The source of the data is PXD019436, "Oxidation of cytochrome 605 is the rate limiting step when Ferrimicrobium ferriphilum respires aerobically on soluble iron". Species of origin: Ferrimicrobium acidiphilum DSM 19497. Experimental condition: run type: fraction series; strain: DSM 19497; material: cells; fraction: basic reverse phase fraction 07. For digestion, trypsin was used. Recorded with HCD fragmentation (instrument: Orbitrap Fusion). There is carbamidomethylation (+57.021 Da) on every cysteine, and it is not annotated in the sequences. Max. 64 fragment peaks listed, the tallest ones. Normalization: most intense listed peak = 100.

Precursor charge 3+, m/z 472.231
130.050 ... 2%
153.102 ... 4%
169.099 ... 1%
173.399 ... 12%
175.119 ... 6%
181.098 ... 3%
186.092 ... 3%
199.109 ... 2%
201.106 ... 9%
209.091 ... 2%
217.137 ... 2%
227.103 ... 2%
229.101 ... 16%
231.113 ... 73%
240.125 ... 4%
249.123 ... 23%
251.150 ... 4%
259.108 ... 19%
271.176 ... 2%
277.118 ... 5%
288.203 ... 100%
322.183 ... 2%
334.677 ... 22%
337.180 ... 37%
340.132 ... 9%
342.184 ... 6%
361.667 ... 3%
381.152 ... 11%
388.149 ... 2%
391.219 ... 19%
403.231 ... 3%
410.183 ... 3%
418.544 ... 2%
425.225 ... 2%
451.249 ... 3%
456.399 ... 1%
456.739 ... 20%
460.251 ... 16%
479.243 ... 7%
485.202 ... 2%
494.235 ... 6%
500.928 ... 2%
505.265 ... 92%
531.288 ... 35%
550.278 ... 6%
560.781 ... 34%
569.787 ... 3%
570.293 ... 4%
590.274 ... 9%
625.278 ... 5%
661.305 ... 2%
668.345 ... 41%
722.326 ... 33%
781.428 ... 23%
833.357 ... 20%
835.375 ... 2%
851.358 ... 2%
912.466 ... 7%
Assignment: EFEPMLHAGDIR (99%)
Formula: C62H95N17O19S
Theoretical neutral mass: 1413.6711 Da
Backbone bonds with an ion: 10 of 11
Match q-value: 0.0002
Ions assigned: [(288.20, "y2"), (505.27, "y9²⁺"), (668.35, "y6"), (337.18, "y9³⁺"), (531.29, "y5"), (560.78, "y10-H2O²⁺"), (781.43, "y7"), (249.12, "a2"), (334.68, "y6²⁺"), (456.74, "y8²⁺"), (259.11, "b2-H2O"), (391.22, "y7²⁺"), (460.25, "y4"), (229.10, "internal PM"), (381.15, "internal HAGD"), (201.11, "internal PM-CO"), (479.24, "internal PMLH"), (912.47, "y8"), (550.28, "internal PMLHA"), (175.12, "y1"), (342.18, "internal PML"), (277.12, "b2"), (251.15, "internal LH"), (570.29, "y10²⁺ M+1"), (569.79, "y10²⁺"), (403.23, "y3"), (209.09, "internal EP-H2O"), (271.18, "y2-NH3"), (227.10, "internal EP"), (199.11, "internal EP-CO"), (388.15, "b3-H2O"), (485.20, "b4-H2O")]